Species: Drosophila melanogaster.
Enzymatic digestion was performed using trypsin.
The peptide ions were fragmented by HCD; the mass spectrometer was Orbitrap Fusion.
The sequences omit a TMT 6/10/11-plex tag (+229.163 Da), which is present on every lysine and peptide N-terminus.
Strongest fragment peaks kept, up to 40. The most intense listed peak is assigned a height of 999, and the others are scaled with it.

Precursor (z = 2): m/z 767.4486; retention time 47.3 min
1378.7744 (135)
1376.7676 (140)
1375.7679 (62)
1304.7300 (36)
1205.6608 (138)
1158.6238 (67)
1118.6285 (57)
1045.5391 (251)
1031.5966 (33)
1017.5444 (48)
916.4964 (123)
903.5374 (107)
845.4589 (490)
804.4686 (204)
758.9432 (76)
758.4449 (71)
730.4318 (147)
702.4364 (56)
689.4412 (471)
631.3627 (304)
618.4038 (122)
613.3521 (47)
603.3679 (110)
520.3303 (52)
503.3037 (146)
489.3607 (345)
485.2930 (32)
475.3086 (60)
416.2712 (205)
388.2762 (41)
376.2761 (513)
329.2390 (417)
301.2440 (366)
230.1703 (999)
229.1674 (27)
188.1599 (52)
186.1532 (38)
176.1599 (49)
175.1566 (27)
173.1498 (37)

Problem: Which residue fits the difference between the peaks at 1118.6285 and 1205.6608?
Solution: Gap: 87.0323 | Match: serine (S) | Residue mass: 87.0320

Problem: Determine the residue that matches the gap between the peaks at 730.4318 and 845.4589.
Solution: The interval measures 115.0271 and matches aspartate (D), residue mass 115.0269.

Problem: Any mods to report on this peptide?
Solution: Modifications to report: none.

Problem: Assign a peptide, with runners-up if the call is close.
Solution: VSSQVDAEIK
Chance of being right: 0.99

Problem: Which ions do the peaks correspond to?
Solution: intact tag at 230.1703 | a1 at 301.2440 | b1 at 329.2390 | y1 at 376.2761 | a2 at 388.2762 | b2 at 416.2712 | a3 at 475.3086 | b3-H2O at 485.2930 | y2 at 489.3607 | b3 at 503.3037 | a4 at 603.3679 | b4-H2O at 613.3521 | y3 at 618.4038 | b4 at 631.3627 | y4 at 689.4412 | a5 at 702.4364 | b5 at 730.4318 | p-H2O²⁺ at 758.4449 | p-NH3²⁺ at 758.9432 | y5 at 804.4686 | b6 at 845.4589 | y6 at 903.5374 | b7 at 916.4964 | a8 at 1017.5444 | y7 at 1031.5966 | b8 at 1045.5391 | y8 at 1118.6285 | b9 at 1158.6238 | y9 at 1205.6608

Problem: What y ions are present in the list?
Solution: y1, y2, y3, y4, y5, y6, y7, y8 and y9.

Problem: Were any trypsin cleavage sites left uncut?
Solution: No site was missed.